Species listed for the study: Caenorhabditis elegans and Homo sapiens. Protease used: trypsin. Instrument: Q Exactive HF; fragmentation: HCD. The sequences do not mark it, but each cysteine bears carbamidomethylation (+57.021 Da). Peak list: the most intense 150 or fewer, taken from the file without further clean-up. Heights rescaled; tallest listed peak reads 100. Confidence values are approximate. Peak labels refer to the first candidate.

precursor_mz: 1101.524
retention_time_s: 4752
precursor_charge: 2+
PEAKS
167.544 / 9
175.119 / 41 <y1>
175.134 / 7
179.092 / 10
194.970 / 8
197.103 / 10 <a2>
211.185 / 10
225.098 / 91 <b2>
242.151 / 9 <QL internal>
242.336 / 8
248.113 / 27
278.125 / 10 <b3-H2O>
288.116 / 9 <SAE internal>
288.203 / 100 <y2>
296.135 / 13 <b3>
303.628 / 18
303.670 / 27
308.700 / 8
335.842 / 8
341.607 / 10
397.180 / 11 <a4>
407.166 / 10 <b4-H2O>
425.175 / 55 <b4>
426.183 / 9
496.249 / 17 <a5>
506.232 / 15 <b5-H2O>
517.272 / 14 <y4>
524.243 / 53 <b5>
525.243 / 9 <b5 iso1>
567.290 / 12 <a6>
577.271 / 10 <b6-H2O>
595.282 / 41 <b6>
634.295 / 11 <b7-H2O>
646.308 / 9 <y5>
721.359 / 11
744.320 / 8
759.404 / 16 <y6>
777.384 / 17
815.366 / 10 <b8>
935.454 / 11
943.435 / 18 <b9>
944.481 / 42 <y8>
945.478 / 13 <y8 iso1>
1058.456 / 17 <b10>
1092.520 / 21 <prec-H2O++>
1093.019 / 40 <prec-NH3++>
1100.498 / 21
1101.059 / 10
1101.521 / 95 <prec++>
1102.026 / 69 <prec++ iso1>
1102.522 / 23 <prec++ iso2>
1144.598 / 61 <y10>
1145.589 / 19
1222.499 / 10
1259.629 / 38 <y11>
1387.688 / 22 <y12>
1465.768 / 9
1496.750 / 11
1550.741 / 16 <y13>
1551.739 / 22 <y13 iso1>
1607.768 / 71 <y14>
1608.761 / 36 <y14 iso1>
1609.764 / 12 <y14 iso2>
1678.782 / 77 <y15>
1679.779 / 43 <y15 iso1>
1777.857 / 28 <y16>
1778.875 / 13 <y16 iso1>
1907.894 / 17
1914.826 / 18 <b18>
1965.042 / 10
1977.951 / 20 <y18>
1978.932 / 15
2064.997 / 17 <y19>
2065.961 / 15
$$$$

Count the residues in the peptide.
20 amino acid residues.

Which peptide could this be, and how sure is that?
HSAEVAGYQDSIGQLENDLR [high]